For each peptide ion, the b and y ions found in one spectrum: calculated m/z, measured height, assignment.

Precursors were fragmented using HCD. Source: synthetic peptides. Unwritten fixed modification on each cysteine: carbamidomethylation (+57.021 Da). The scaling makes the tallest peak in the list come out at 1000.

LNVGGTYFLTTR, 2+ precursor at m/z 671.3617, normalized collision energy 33
175.1190 [276][y1] 228.1343 [903][b2] 276.1666 [51][y2] 327.2027 [91][b3]
377.2143 [110][y3] 490.2984 [57][y4] 614.8196 [71][y11^2] 637.3668 [121][y5]
800.4301 [158][y6] 901.4778 [76][y7] 958.4993 [277][y8] 1015.5208 [1000][y9]
1114.5891 [470][y10] 1228.6321 [114][y11]

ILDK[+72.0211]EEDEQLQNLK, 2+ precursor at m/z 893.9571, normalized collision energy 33
147.1128 [750][y1] 227.1754 [445][b2] 260.1969 [563][y2] 342.2024 [212][b3]
374.2398 [1000][y3] 502.2984 [562][y4] 615.3824 [658][y5] 743.4410 [433][y6]
872.4836 [428][y7] 987.5106 [670][y8] 1116.5531 [805][y9] 1172.5317 [228][b9]
1245.5957 [1000][y10] 1445.7118 [232][y11] 1560.7388 [606][y12]

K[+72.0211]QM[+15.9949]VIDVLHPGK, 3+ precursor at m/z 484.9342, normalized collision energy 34
147.1128 [260][y1] 204.1343 [254][y2] 219.6266 [59][y4^2] 238.6123 [88][b3^2]
276.1686 [56][y5^2] 301.1870 [1000][y3] 325.7029 [51][y6^2] 329.1819 [531][b2]
402.2020 [35][b6^2] 438.2459 [237][y4] 476.2173 [698][b3] 551.3300 [236][y5]
575.2858 [605][b4] 650.3984 [168][y6] 688.3698 [42][b5] 765.4254 [475][y7]
803.3968 [152][b6] 878.5094 [126][y8]

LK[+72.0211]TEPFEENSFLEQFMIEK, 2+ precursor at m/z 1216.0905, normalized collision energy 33
147.1128 [225][y1] 276.1554 [117][y2] 314.2074 [1000][b2] 389.2395 [209][y3]
415.2551 [404][b3] 520.2800 [226][y4] 544.2977 [77][b4] 667.3484 [98][y5]
795.4069 [115][y6] 924.4495 [111][y7] 1159.5485 [89][y18^2]

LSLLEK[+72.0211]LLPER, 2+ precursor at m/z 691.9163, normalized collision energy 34
175.1190 [253][y1] 201.1234 [233][b2] 304.1616 [29][y2] 314.2074 [216][b3]
401.2143 [1000][y3] 427.2915 [75][b4] 478.7742 [8][y7^2] 514.2984 [505][y4]
535.3162 [13][y8^2] 556.3341 [119][b5] 627.3824 [491][y5] 756.4502 [76][b6]
827.4985 [544][y6] 869.5342 [34][b7] 956.5411 [932][y7] 1069.6252 [608][y8]
1182.7092 [173][y9] 1269.7413 [151][y10]

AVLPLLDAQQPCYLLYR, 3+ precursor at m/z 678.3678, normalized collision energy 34
171.1128 [325][b2] 175.1190 [183][y1] 284.1969 [97][b3] 338.1823 [116][y2]
451.2664 [120][y3] 492.7522 [138][y7^2] 494.3337 [49][b5] 564.3504 [92][y4]
607.4178 [25][b6] 727.4138 [175][y5] 887.4444 [139][y6] 984.4971 [1000][y7]
1112.5558 [100][y8] 1240.6143 [60][y9] 1311.6514 [34][y10] 1426.6783 [84][y11]
1539.7625 [39][y12]

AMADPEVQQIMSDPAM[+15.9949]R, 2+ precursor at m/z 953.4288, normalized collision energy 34
175.1190 [323][y1] 203.0849 [350][b2] 274.1220 [291][b3] 389.1489 [181][b4]
490.2442 [1000][y4] 605.2712 [85][y5] 615.2443 [129][b6] 692.3032 [133][y6]
714.3127 [129][b7] 759.3580 [391][y13^2] 823.3437 [345][y7] 842.3713 [91][b8]
936.4277 [227][y8] 970.4299 [66][b9] 1064.4863 [181][y9] 1192.5449 [204][y10]
1291.6133 [111][y11] 1517.7086 [132][y13]

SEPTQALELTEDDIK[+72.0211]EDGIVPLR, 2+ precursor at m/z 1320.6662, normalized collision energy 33
175.1190 [226][y1] 217.0819 [97][b2] 288.2030 [26][y2] 314.1347 [40][b3]
385.2558 [938][y3] 415.1823 [34][b4] 484.3242 [332][y4] 543.2409 [47][b5]
597.4083 [44][y5] 614.2780 [164][b6] 654.4297 [1000][y6] 727.3621 [87][b7]
769.4567 [212][y7] 856.4047 [75][b8] 898.4993 [259][y8] 969.4888 [26][b9]
1070.5364 [30][b10] 1098.6154 [313][y9] 1211.6995 [318][y10] 1326.7263 [246][y11]
1441.7533 [239][y12] 1570.7959 [313][y13] 1671.8436 [571][y14] 1784.9276 [359][y15]
1913.9702 [255][y16]

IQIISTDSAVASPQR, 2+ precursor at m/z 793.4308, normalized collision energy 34
175.1190 [150][y1] 242.1499 [1000][b2] 355.2340 [355][b3] 400.2303 [113][y3]
468.3181 [22][b4] 487.2623 [143][y4] 558.2994 [155][y5] 657.3679 [100][y6]
728.4050 [55][y7] 815.4370 [260][y8] 930.4639 [174][y9] 1031.5116 [240][y10]
1118.5437 [829][y11] 1231.6277 [607][y12] 1344.7118 [475][y13]

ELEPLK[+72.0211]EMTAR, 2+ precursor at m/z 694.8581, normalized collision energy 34
175.1190 [111][y1] 243.1339 [160][b2] 246.1561 [40][y2] 347.2037 [68][y3]
372.1765 [18][b3] 404.2051 [31][y6^2] 460.7471 [37][y7^2] 478.2442 [142][y4]
509.2735 [410][y8^2] 572.2838 [52][b9^2] 607.2868 [352][y5] 807.4029 [400][y6]
920.4870 [182][y7] 1017.5397 [1000][y8] 1146.5823 [165][y9]

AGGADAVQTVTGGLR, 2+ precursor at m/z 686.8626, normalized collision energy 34
129.0659 [49][b2] 175.1190 [73][y1] 186.0873 [215][b3] 257.1244 [71][b4]
288.2030 [17][y2] 345.2245 [26][y3] 372.1514 [175][b5] 402.2459 [111][y4]
416.2378 [5][y8^2] 443.1885 [154][b6] 503.2936 [228][y5] 542.2569 [69][b7]
602.3621 [166][y6] 670.3155 [14][b8] 703.4097 [443][y7] 771.3632 [10][b9]
831.4683 [1000][y8] 930.5367 [544][y9] 1001.5738 [289][y10] 1116.6007 [296][y11]
1187.6378 [16][y12] 1244.6593 [15][y13] 1301.6808 [5][y14]

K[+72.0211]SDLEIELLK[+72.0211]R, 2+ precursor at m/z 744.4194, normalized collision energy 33
175.1190 [1000][y1] 288.1554 [183][b2] 375.2350 [417][y2] 403.1823 [412][b3]
488.3191 [92][y3] 516.2664 [84][b4] 601.4032 [235][y4] 730.4457 [406][y5]
843.5298 [448][y6] 972.5724 [511][y7] 1085.6565 [223][y8] 1200.6835 [402][y9]
1287.7155 [280][y10]

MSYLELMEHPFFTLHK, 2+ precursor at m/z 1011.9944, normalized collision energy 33
147.1128 [144][y1] 219.0798 [268][b2] 284.1717 [530][y2] 382.1431 [538][b3]
397.2558 [99][y3] 495.2272 [147][b4] 498.3035 [105][y4] 624.2698 [276][b5]
645.3719 [133][y5] 737.3538 [156][b6] 792.4403 [78][y6] 889.4930 [1000][y7]
1026.5520 [301][y8] 1134.4958 [226][b9] 1155.5946 [265][y9] 1286.6350 [369][y10]
1399.7191 [271][y11] 1528.7617 [175][y12] 1641.8457 [78][y13] 1739.8171 [83][b14]